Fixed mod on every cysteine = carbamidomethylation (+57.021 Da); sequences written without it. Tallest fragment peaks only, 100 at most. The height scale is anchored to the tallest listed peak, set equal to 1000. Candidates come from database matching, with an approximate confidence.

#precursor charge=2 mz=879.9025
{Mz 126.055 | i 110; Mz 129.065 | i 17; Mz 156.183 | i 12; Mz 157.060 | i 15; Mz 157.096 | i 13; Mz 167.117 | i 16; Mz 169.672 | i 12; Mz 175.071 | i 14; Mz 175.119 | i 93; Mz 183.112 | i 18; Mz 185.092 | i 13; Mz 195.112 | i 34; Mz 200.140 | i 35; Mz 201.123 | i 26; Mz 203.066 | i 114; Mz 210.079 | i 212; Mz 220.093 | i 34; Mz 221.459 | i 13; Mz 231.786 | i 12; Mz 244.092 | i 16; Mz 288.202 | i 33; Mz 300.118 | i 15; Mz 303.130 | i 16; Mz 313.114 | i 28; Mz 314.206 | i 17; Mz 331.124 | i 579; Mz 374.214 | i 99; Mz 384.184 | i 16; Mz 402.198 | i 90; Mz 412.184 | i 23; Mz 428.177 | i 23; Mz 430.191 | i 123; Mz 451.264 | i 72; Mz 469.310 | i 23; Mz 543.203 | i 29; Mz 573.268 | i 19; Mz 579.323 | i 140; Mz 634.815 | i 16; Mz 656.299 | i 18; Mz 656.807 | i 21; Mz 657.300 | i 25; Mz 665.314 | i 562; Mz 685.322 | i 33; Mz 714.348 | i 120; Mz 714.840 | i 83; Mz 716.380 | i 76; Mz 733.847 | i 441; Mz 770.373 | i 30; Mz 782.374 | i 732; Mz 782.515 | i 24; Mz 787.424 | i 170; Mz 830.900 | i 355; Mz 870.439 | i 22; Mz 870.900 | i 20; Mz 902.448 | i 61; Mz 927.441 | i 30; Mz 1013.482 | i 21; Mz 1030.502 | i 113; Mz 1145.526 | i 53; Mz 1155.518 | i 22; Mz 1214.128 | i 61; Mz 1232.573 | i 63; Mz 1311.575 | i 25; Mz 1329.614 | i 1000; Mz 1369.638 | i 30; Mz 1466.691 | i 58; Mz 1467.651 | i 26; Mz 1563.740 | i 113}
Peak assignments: y11 = 1329.614, b3 = 331.124, y11(2+) = 665.314, y6 = 787.424, y4 = 579.323, b4 = 430.191, b2 = 203.066, y8 = 1030.502, y1 = 175.119, a4 = 402.198, y12(2+) = 714.840, y5 = 716.380, y3 = 451.264, y10 = 1232.573, y7 = 902.448, y9 = 1145.526, y2 = 288.202, int PSDQD = 543.203, b3-18 = 313.114, int PSDQ = 428.177, b4-18 = 412.184, y8-17 = 1013.482, precursor-18(2+) = 870.900, y9(2+) = 573.268, y11-18(2+) = 656.299, int DQ = 244.092, a3 = 303.130, int PSD = 300.118, a2 = 175.071, int PS = 185.092, int PS-28 = 157.096
Ranking:
1. SDQVPSDQDAHQYLR - 0.99
PTMs: none; Elemental formula: C73H111N23O28; Calculated monoisotopic mass: 1757.7969 Da; Precursor mass error: -3.7 ppm; Matched intensity: 56%; Source protein: Testis-specific Y-encoded-like protein 1 (TSPYL1, Q9H0U9); Taxon: Homo sapiens; Measured neutral mass: 1757.790 Da; Order taken from the database: S1-D2

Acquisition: The sample was taken from Homo sapiens. The fragments were produced by HCD.